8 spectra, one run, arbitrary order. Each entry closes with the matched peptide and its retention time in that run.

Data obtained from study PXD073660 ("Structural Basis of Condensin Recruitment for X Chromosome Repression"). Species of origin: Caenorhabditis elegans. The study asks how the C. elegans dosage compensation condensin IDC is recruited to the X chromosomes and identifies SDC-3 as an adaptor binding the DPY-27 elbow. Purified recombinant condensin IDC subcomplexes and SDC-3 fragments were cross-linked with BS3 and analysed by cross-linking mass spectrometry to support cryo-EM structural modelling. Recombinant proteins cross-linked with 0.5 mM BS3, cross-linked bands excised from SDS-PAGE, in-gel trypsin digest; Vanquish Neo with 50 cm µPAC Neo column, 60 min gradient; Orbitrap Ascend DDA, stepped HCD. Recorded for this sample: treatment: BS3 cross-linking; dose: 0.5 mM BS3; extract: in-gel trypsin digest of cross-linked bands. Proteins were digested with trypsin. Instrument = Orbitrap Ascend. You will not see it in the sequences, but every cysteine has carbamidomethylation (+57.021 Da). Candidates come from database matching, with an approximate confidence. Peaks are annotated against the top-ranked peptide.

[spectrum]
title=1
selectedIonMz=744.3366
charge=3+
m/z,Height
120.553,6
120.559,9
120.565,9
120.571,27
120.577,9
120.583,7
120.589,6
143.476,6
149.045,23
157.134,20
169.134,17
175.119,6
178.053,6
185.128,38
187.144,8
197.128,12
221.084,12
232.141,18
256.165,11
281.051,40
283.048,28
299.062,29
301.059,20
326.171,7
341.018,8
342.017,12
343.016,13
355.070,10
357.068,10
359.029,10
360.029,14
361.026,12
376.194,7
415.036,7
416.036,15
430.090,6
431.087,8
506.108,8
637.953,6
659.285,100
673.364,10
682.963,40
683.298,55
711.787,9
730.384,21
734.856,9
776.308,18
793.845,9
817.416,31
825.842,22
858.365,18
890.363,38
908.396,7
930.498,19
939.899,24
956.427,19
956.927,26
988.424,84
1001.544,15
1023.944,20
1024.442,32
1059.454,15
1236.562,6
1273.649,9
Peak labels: 175.119 = y(1); 232.141 = y(2); 711.787 = y(12)^2+; 776.308 = y(13)^2+; 825.842 = y(14)^2+; 890.363 = y(15)^2+; 939.899 = y(16)^2+; 988.424 = y(17)^2+; 659.285 = y(17)^3+; 1023.944 = y(18)^2+; 682.963 = y(18)^3+; 1059.454 = y(19)^2+; 185.128 = b(2); 256.165 = b(3); 793.845 = y(14)-CH4SO^2+; 858.365 = y(15)-CH4SO^2+; 956.427 = y(17)-CH4SO^2+; 157.134 = a(2); 326.171 = internal-PVE; 683.298 = y(18)^3+ 13C; 956.927 = y(17)-CH4SO^2+ 13C; 1024.442 = y(18)^2+ 13C
Top hit: LAAPVEVEEM(+15.99)EGDNNRNDGR
Match probability: 99%
Other possibilities: none in contention
RT (min): 35.1

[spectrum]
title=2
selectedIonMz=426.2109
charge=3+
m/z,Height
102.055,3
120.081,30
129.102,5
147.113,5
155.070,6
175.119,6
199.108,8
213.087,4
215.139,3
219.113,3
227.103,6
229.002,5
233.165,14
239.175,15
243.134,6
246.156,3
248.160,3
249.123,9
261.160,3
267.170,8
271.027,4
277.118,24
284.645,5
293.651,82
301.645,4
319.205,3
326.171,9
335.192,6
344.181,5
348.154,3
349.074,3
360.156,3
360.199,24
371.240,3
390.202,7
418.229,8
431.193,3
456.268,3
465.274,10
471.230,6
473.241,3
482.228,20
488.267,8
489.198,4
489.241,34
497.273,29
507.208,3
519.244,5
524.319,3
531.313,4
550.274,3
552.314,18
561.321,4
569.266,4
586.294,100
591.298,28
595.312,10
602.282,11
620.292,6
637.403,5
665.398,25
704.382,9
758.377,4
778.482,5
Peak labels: 175.119 = y(1); 246.156 = y(2); 360.199 = y(3); 489.241 = y(4); 586.294 = y(5); 293.651 = y(5)^2+; 758.377 = y(7); 277.118 = b(2); 390.202 = b(3); 519.244 = b(4); 620.292 = b(5); 471.230 = y(4)-H2O; 569.266 = y(5)-NH3; 284.645 = y(5)-H2O^2+; 602.282 = b(5)-H2O; 249.123 = a(2); 199.108 = internal-PE-CO; 215.139 = internal-EI-CO; 227.103 = internal-PE; 243.134 = internal-EI; 326.171 = internal-IET-H2O; 344.181 = internal-IET; 102.055 = immonium E; 120.081 = immonium F
Top hit: FEIETAPENAR
Match probability: 99%
Other possibilities: none in contention
RT (min): 32.6

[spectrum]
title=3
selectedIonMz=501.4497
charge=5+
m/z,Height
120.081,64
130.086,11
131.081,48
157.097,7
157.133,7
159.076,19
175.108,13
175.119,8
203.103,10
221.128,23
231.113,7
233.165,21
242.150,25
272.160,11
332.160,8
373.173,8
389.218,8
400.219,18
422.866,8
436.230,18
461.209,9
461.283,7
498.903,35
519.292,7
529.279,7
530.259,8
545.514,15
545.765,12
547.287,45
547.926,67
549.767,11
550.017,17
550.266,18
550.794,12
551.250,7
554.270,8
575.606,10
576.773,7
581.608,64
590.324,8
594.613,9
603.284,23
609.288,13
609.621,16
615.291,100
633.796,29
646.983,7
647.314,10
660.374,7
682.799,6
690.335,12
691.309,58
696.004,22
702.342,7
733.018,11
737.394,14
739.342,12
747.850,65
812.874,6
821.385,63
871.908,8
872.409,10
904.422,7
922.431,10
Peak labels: 175.119 = y(1); 436.230 = y(3); 373.173 = y(6)^2+; 576.773 = y(9)^2+; 633.796 = y(10)^2+; 422.866 = y(10)^3+; 691.309 = y(11)^2+; 461.209 = y(11)^3+; 747.850 = y(12)^2+; 498.903 = y(12)^3+; 821.385 = y(13)^2+; 547.926 = y(13)^3+; 871.908 = y(14)^2+; 581.608 = y(14)^3+; 922.431 = y(15)^2+; 615.291 = y(15)^3+; 159.076 = b(2); 272.160 = b(3); 400.219 = b(4); 547.287 = b(5); 660.374 = b(6); 682.799 = y(11)-NH3^2+; 739.342 = y(12)-NH3^2+; 812.874 = y(13)-NH3^2+; 529.279 = b(5)-H2O; 530.259 = b(5)-NH3; 131.081 = a(2); 519.292 = a(5); 175.108 = internal-TT-CO; 203.103 = internal-TT; 242.150 = internal-IQ; 389.218 = internal-IQF; 120.081 = immonium F; 872.409 = y(14)^2+ 13C
Top hit: SAIQFLTTFLDNNRHGHDFNR
Match probability: 99%
Other possibilities: none in contention
RT (min): 62.6

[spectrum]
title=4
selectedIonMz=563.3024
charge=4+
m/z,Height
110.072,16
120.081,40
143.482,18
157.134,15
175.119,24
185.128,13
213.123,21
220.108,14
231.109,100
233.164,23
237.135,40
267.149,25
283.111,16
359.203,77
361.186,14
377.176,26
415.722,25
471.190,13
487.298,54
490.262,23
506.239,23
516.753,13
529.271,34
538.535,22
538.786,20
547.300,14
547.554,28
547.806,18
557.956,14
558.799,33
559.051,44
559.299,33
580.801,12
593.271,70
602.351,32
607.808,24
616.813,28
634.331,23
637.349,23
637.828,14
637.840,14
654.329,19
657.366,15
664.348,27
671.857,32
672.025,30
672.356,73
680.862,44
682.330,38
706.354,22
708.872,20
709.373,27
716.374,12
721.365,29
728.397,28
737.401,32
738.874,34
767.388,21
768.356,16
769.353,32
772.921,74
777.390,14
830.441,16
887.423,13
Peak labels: 175.119 = y(1); 359.203 = y(3); 506.239 = y(4); 593.271 = y(5); 706.354 = y(6); 777.390 = y(7); 580.801 = b(10)^2+; 637.349 = b(11)^2+; 680.862 = b(12)^2+; 737.401 = b(13)^2+; 772.921 = b(14)^2+; 529.271 = y(5)-CH4SO; 671.857 = b(12)-H2O^2+; 728.397 = b(13)-H2O^2+; 547.300 = precursor-CH4SO^4+; 558.799 = precursor-H2O^4+; 110.072 = immonium H; 547.554 = precursor-CH4SO^4+ 13C; 547.806 = precursor-CH4SO^4+ 13C2; 559.051 = precursor-H2O^4+ 13C; 559.299 = precursor-H2O^4+ 13C2
Top hit: KVHINGCHTLLSLALSM(+15.99)PSR
Match probability: 99%
Other possibilities: none in contention
RT (min): 52.9

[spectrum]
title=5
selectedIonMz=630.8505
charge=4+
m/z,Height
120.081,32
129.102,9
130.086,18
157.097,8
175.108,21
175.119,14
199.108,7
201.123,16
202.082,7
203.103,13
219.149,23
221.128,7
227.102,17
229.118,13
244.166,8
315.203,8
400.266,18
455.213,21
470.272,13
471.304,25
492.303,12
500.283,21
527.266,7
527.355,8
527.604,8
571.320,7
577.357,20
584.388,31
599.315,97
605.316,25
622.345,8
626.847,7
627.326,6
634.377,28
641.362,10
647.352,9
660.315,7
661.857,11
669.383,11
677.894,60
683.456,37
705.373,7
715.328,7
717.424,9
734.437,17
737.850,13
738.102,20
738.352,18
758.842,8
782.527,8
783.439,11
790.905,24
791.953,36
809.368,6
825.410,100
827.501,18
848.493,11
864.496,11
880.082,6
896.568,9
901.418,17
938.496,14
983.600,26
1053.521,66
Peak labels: 175.119 = y(1); 400.266 = y(3); 471.304 = y(4); 584.388 = y(5); 683.456 = y(6); 782.527 = y(7); 896.568 = y(8); 983.600 = y(9); 492.303 = y(9)^2+; 577.357 = y(11)^2+; 634.377 = y(12)^2+; 677.894 = y(13)^2+; 734.437 = y(14)^2+; 791.953 = y(15)^2+; 848.493 = y(16)^2+; 641.362 = y(18)^3+; 470.272 = b(4); 599.315 = b(5); 825.410 = b(7); 938.496 = b(8); 1053.521 = b(9); 527.266 = b(9)^2+; 627.326 = b(11)^2+; 669.383 = y(13)-NH3^2+; 783.439 = y(15)-NH3^2+; 571.320 = a(5); 199.108 = internal-EP-CO; 201.123 = internal-LS; 202.082 = internal-SN; 227.102 = internal-EP; 229.118 = internal-ID; 455.213 = internal-PEID
Top hit: RAEIEPEIDLSNGLSNVVIAPKR
Match probability: 99%
Other possibilities: none in contention
RT (min): 57.7

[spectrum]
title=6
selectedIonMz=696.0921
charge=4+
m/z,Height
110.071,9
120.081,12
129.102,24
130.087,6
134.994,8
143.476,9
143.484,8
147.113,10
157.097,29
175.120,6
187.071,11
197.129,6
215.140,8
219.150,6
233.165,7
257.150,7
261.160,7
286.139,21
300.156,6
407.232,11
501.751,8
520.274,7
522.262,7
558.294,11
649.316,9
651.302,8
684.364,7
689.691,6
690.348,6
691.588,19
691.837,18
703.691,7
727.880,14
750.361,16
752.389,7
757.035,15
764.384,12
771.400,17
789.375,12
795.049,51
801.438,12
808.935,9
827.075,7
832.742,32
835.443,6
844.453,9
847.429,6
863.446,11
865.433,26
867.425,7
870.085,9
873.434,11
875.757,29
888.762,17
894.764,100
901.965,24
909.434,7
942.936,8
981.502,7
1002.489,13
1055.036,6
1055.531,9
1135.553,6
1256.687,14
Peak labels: 147.113 = y(1); 407.232 = y(3); 522.262 = y(4); 651.302 = y(5); 764.384 = y(6); 865.433 = y(7); 1002.489 = y(8); 501.751 = y(8)^2+; 558.294 = y(9)^2+; 727.880 = y(12)^2+; 771.400 = y(13)^2+; 835.443 = y(14)^2+; 981.502 = y(16)^2+; 1055.036 = y(17)^2+; 703.691 = y(17)^3+; 757.035 = y(18)^3+; 795.049 = y(19)^3+; 832.742 = y(20)^3+; 875.757 = y(21)^3+; 894.764 = y(22)^3+; 157.097 = b(2); 286.139 = b(3); 130.087 = y(1)-NH3; 801.438 = y(7)-CH4SO; 847.429 = y(7)-H2O; 129.102 = a(2); 691.588 = precursor-H2O^4+; 691.837 = precursor-NH3^4+; 187.071 = internal-GE; 197.129 = internal-TI-H2O; 215.140 = internal-TI; 300.156 = internal-GEL; 110.071 = immonium H; 120.081 = immonium F; 1055.531 = y(17)^2+ 13C
Top hit: VGELNCFEYKSPLEIHTIEDM(+15.99)IK
Match probability: 99%
Other possibilities: none in contention
RT (min): 56.9

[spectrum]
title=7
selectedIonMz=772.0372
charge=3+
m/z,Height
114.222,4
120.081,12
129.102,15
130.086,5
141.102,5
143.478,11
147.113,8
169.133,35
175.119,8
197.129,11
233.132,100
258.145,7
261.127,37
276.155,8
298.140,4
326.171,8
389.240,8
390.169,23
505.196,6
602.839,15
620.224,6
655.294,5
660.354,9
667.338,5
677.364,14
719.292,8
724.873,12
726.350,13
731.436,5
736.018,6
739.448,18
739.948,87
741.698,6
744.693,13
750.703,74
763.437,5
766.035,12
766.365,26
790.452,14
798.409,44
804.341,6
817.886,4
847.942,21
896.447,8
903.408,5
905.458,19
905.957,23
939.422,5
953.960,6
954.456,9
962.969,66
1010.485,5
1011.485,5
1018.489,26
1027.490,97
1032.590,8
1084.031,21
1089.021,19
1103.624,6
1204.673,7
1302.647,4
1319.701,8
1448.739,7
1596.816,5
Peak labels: 147.113 = y(1); 276.155 = y(2); 389.240 = y(3); 677.364 = y(5); 790.452 = y(6); 1032.590 = y(8); 1103.624 = y(9); 1204.673 = y(10); 602.839 = y(10)^2+; 1319.701 = y(11); 660.354 = y(11)^2+; 1448.739 = y(12); 724.873 = y(12)^2+; 798.409 = y(13)^2+; 847.942 = y(14)^2+; 905.458 = y(15)^2+; 962.969 = y(16)^2+; 1027.490 = y(17)^2+; 1084.031 = y(18)^2+; 261.127 = b(2); 390.169 = b(3); 505.196 = b(4); 620.224 = b(5); 719.292 = b(6); 129.102 = y(1)-H2O; 130.086 = y(1)-NH3; 258.145 = y(2)-H2O; 896.447 = y(15)-H2O^2+; 953.960 = y(16)-H2O^2+; 954.456 = y(16)-NH3^2+; 1018.489 = y(17)-H2O^2+; 197.129 = b(2)-CH4SO; 326.171 = b(3)-CH4SO; 655.294 = b(6)-CH4SO; 233.132 = a(2); 750.703 = precursor-CH4SO^3+; 766.035 = precursor-H2O^3+; 766.365 = precursor-NH3^3+; 120.081 = immonium F; 905.957 = y(15)^2+ 13C
Top hit: M(+15.99)LEDDVFEDTANKICKLEK
Match probability: 99%
Other possibilities: none in contention
RT (min): 55.5

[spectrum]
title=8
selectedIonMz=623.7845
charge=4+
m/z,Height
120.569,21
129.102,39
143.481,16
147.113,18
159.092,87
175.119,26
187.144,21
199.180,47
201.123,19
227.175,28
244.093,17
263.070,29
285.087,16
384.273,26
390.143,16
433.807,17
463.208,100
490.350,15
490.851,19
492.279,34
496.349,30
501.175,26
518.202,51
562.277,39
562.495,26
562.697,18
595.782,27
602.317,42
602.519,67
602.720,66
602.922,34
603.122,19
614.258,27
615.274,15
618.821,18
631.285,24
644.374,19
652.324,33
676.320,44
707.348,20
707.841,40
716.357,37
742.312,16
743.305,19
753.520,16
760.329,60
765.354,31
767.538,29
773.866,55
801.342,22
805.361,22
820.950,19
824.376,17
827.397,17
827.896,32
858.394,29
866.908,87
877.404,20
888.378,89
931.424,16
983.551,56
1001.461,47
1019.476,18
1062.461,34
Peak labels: 175.119 = y(1); 463.208 = y(3); 562.277 = y(4); 676.320 = y(5); 805.361 = y(6); 1062.461 = y(8); 595.782 = y(9)^2+; 652.324 = y(10)^2+; 716.357 = y(11)^2+; 773.866 = y(12)^2+; 866.908 = y(13)^2+; 931.424 = y(14)^2+; 390.143 = b(3); 518.202 = b(4); 631.285 = b(5); 760.329 = b(6); 707.348 = y(11)-H2O^2+; 707.841 = y(11)-NH3^2+; 765.354 = y(12)-NH3^2+; 858.394 = y(13)-NH3^2+; 501.175 = b(4)-NH3; 614.258 = b(5)-NH3; 742.312 = b(6)-H2O; 743.305 = b(6)-NH3; 244.093 = internal-DQ; 159.092 = immonium W
Top hit: QNM(+15.99)QLEWDQLKEQENVCQR
Match probability: 90%
Other possibilities: none in contention
RT (min): 43.1